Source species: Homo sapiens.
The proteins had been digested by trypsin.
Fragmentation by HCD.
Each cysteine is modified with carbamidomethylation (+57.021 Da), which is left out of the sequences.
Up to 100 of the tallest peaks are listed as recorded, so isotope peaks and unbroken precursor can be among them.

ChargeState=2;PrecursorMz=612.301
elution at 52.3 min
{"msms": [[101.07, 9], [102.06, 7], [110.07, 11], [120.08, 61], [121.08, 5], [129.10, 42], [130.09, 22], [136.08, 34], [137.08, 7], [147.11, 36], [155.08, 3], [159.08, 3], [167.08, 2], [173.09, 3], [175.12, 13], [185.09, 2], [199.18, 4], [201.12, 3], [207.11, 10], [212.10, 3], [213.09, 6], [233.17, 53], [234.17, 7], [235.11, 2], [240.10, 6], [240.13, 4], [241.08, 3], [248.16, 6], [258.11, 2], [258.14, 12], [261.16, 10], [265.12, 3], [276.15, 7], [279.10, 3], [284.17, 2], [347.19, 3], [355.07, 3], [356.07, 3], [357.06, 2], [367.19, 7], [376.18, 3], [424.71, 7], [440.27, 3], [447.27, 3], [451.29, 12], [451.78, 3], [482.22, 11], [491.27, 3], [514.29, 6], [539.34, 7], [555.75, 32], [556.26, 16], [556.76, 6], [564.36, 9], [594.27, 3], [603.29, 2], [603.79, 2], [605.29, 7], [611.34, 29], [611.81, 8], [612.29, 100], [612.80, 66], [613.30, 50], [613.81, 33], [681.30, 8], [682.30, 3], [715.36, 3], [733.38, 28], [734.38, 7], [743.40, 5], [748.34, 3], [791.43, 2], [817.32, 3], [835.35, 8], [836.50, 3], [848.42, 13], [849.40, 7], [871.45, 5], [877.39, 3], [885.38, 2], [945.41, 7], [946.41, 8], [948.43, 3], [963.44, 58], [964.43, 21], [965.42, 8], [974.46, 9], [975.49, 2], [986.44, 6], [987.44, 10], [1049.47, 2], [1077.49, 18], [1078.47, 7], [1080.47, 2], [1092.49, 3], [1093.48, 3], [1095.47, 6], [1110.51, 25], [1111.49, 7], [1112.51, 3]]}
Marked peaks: 102.06 -> E immonium, 120.08 -> F immonium, 121.08 -> F immonium 13C, 129.10 -> y1-H2O+, 130.09 -> y1-NH3+, 147.11 -> y1+, 233.17 -> a2+, 234.17 -> a2+ 13C, 258.14 -> y2-H2O+, 261.16 -> b2+, 276.15 -> y2+, 347.19 -> y3+, 367.19 -> y6++, 376.18 -> b3+, 424.71 -> y7++, 482.22 -> y8++, 555.75 -> y9++, 556.26 -> y9++ 13C, 556.76 -> y9++ 13C2, 603.29 -> p-H2O++, 603.79 -> p-NH3++, 612.29 -> p++, 715.36 -> y6-H2O+, 733.38 -> y6+, 848.42 -> y7+, 849.40 -> a7+, 877.39 -> b7+, 945.41 -> y8-H2O+, 946.41 -> y8-NH3+, 948.43 -> b8+, 963.44 -> y8+, 964.43 -> y8+ 13C, 1077.49 -> b9+, 1092.49 -> y9-H2O+, 1093.48 -> y9-NH3+, 1110.51 -> y9+
Best hit: LFDDTREAEK 99%
Mods: none; Molecular formula: C52H82N14O20; Intensity explained: 56%; Cleavages seen: 7 of 9; Protein match: Rab3 GTPase-activating protein catalytic subunit (RAB3GAP1, Q15042); Protein positions: 754-763; Organism: Homo sapiens